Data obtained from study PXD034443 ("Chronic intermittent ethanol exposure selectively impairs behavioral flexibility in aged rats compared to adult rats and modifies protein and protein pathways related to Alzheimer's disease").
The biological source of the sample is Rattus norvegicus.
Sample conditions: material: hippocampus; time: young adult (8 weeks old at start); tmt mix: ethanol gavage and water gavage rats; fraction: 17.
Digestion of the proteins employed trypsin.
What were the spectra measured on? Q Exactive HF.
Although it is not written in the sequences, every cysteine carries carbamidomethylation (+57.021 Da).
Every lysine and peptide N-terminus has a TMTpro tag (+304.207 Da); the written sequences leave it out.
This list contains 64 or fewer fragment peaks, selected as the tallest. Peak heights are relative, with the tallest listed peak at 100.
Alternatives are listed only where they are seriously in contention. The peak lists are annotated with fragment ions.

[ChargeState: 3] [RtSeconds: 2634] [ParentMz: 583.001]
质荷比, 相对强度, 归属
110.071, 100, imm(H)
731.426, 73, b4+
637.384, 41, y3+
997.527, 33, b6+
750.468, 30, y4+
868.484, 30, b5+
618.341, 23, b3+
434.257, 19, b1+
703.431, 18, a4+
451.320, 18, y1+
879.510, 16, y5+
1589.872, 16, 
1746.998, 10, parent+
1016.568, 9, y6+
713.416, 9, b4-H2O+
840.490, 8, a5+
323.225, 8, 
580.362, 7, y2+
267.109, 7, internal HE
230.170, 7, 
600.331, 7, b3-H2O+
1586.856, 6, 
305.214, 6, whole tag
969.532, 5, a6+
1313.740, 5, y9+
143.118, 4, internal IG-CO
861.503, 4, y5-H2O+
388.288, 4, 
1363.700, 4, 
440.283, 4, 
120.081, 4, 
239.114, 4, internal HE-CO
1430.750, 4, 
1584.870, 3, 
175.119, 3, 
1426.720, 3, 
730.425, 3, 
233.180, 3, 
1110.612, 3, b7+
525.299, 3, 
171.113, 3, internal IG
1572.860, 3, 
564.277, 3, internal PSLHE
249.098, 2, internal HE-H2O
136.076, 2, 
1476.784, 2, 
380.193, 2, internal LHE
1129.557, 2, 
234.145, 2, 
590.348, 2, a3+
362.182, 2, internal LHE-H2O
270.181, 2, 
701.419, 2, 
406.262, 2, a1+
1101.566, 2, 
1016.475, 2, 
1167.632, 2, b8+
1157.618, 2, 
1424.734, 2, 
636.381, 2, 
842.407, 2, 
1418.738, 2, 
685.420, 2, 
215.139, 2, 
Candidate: EPSLHEIGEK
Probability correct: 0.99
Modified residues: only the fixed ones
Formula: C65[13C]14H129N15[15N]4O24
Calculated monoisotopic mass: 1745.9809 Da
Bond coverage: 8 of 9
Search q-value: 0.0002
From protein: Fibroblast growth factor 12 (Fgf12, P61150)
Organism: Rattus norvegicus
Precursor neutral mass: 1745.981 Da
Residues whose order the peaks leave open: P2-S3